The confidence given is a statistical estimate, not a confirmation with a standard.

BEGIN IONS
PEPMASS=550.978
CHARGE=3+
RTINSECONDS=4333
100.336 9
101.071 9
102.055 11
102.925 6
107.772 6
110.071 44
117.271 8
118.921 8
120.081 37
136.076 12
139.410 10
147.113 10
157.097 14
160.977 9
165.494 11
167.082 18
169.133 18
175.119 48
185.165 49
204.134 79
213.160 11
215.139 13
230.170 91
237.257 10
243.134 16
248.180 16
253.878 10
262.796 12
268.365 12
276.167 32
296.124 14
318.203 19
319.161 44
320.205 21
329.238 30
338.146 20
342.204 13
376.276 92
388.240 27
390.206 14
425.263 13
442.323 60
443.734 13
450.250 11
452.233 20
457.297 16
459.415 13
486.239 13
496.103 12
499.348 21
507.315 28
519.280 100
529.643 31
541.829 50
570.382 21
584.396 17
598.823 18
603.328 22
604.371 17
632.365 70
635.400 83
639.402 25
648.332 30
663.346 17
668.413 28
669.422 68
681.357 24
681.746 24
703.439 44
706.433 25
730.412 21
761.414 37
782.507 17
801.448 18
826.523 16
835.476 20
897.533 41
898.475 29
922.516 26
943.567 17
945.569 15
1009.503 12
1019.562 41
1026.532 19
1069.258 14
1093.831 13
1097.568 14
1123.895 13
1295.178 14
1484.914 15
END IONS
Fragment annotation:
- imm(E), 102.055
- imm(H), 110.071
- y1, 175.119
- cleaved tag, 230.170
- y5 2+, 318.203
- b2, 388.240
- y3, 425.263
- b3, 519.280
- a4, 604.371
- b4, 632.365
- y5, 635.400
- y6, 706.433
- y7, 835.476
- y8, 922.516
- y9, 1019.562
Assignment: (tmt)-GTMIPSEAPLLHR
Estimated probability: 99%
Mods: a TMT 6/10/11-plex tag on the N-terminus
Molecular formula: C70[13C]4H124N19[15N]O20S
Calculated monoisotopic mass: 1649.9126 Da
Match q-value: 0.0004
Source protein: Large ribosomal subunit protein uL24m (MRPL24, A0ABI7X3Q2)
Location: 106-118
Taxon: Felis catus
Stretches of unproven order: G1-T2, P9-L10, L11-H12

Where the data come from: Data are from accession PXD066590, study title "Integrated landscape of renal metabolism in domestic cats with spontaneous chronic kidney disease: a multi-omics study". The sample was sourced from Felis catus. The sample: material: kidney medulla. Digested with trypsin. MS instrument: Orbitrap Fusion Lumos.